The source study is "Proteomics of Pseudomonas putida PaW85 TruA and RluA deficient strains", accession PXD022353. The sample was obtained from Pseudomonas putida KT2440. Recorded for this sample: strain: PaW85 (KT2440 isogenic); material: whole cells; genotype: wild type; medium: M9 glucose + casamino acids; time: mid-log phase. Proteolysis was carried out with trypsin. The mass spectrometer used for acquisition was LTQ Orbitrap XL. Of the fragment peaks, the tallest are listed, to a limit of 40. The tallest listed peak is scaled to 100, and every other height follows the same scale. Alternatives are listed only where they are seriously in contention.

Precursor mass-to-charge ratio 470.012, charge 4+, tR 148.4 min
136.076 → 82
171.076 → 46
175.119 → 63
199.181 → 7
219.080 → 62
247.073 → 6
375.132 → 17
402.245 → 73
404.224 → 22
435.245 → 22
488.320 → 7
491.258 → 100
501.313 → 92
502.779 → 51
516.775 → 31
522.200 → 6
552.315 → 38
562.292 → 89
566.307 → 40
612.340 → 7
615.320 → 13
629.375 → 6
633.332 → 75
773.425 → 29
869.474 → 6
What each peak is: 175.119 [y1 +R], 404.224 [y3 +QT], 491.258 [y4 +S], 562.292 [y5 +A], 633.332 [y6 +A], 869.474 [b7], 435.245 [b7^2], 516.775 [b8^2 +Y], 566.307 [b9^2 +V], 615.320 [y6-H2O], 552.315 [y10-H2O^2], 136.076 [imm(Y)]
Match: DKRLENLYVLAASQTR
Estimated probability: 0.99
Close rivals: n/a
Modified residues: none
Explained intensity: 59%
Bonds covered: 8 of 15
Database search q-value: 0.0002
Protein: Septum site-determining protein MinD (minD, Q88M42)
Position in protein: 77-92
Organism: Pseudomonas putida
Observed mass: 1876.019 Da
Residues whose order the peaks leave open: D1-L7, Q14-T15
Apparently also in the isolation window: DMQFLGSQVQVR (3+, m/z 469.91): 247.073 [b2], 375.132 [b3], 402.245 [y3], 501.313 [y4], 522.200 [b4], 629.375 [y5], 773.425 [y7]